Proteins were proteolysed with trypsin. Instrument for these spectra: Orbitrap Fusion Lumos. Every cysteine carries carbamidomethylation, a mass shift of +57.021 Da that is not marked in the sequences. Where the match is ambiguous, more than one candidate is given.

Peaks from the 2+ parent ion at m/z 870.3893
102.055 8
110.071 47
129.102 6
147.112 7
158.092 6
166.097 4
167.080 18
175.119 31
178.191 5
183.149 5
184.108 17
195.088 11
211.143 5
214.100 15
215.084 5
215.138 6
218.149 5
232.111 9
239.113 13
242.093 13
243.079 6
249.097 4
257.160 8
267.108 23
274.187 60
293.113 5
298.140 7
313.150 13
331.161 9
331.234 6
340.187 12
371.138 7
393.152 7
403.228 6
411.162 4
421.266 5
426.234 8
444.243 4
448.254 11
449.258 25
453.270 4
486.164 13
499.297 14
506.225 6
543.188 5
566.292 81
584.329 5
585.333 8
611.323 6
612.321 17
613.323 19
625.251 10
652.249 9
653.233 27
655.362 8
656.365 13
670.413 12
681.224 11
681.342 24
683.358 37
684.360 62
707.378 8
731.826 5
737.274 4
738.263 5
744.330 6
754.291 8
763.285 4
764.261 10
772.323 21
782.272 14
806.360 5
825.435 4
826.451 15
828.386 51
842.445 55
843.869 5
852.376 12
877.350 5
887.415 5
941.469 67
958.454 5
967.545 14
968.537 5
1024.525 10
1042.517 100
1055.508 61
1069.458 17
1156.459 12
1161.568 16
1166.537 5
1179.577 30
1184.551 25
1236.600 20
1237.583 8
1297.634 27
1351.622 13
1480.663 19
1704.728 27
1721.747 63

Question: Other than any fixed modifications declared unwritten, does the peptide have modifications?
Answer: No.

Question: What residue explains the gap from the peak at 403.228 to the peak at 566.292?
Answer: Here the gap is 163.064, a match for tyrosine (Y) with its residue mass of 163.063.

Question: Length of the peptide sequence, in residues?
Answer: Its length is 14 residues.

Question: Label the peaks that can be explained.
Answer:
102.06  immonium E
110.07  immonium H
158.09  y1-NH3
175.12  y1
195.09  int. GH
215.14  int. TL
232.11  a2
239.11  int. HT
242.09  b2-H2O
243.08  b2-NH3
257.16  y2-NH3
274.19  y2
293.11  int. YE
371.14  b3-H2O
403.23  y3
411.16  int. DGHT
486.16  b4-H2O
543.19  b5-H2O
566.29  y4
681.22  b6-NH3
731.83  y12-H2O^2+
782.27  b7-NH3
806.36  y13^2+
828.39  y6
941.47  y7
1042.52  y8
1161.57  y9-H2O
1179.58  y9
1236.60  y10
1351.62  y11
1480.66  y12

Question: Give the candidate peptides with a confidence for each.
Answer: QMEDGHTLFDYEVR [99%]

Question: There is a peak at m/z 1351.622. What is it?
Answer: Ion: y11. m/z: 1351.622. Corresponds to the last 11 residues (DGHTLFDYEVR), charge 1+.

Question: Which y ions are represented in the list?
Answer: y1, y2, y3, y4, y6, y7, y8, y9, y10, y11, y12 and y13.